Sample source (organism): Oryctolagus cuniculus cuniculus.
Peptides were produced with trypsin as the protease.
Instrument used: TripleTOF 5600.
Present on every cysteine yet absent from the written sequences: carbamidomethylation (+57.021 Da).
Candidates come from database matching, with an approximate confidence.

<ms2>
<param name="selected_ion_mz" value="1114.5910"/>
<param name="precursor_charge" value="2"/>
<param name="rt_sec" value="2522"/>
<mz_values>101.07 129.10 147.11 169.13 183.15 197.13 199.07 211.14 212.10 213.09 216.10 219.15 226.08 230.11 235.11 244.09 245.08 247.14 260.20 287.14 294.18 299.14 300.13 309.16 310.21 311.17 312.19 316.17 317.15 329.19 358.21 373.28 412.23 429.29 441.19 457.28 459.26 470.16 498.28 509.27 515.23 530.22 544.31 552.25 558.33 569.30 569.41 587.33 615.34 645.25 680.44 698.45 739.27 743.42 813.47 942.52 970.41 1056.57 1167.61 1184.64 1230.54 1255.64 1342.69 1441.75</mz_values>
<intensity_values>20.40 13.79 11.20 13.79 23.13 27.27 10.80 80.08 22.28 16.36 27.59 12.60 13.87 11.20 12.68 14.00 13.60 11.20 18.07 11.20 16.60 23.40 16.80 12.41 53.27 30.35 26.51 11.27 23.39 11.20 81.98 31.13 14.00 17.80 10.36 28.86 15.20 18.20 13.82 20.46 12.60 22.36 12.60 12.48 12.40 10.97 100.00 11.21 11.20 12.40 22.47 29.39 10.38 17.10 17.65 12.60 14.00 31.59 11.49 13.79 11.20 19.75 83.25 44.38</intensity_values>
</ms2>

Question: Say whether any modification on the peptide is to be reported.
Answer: No modification to report.

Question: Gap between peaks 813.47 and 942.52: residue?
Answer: The gap is 129.05, which matches glutamate (E), residue mass 129.04.

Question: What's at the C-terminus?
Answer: Lysine, K.

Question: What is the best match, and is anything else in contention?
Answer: ISQTPLFVSAQNEDEPVLLK
Assignment confidence: very high, 99%

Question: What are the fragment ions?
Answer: 569.41 [y5] | 1342.69 [y12] | 358.21 [int PLF] | 310.21 [int PVL] | 1441.75 [y13] | 1056.57 [y9] | 373.28 [y3] | 311.17 [b3-H2O] | 698.45 [y6] | 457.28 [int PLFV] | 299.14 [int SQT-H2O] | 317.15 [int SQT] | 680.44 [y6-H2O] | 509.27 [b5-H2O] | 101.07 [Q immonium] | 1255.64 [y11] | 260.20 [y2] | 813.47 [y7] | 459.26 [int TPLF] | 129.10 [y1-H2O] | 1184.64 [y10] | 544.31 [int PLFVS] | 942.52 [y8] | 1167.61 [y10-NH3] | 147.11 [y1]